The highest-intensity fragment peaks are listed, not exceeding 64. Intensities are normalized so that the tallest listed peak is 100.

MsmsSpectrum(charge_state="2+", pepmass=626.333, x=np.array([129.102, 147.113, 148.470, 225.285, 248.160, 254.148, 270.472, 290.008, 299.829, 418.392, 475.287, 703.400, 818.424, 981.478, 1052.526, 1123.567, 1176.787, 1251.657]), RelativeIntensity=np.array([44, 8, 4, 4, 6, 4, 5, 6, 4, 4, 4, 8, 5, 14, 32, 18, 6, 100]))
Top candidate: KAAYDVEVQTK - confident, 99%
Matched intensity: 88%; Cleavages seen: 8 of 10; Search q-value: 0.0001; Precursor neutral mass: 1250.651 Da; Order taken from the database: V6-E7, V8-Q9
Annotation:
y1 +K 147.113
y2 +T 248.160
y4 +VQ 475.287
y6 +VE 703.400
y7 +D 818.424
y8 +Y 981.478
y9 +A 1052.526
y10 +A 1123.567
y1-H2O 129.102
b3-NH3 254.148
precursor 1251.657

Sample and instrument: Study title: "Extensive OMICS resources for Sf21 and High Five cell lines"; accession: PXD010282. Species in the dataset: Spodoptera frugiperda and Trichoplusia ni. Sample conditions: strain: High Five; material: cells; extract: tryptic peptides, high pH reversed-phase prefractionated; method: MaxQuant Andromeda peak list, HCD FTMS. Enzymatic digestion was performed using trypsin. Peaks come from MaxQuant's processed lists, in which most multiply charged fragments are given as 1+.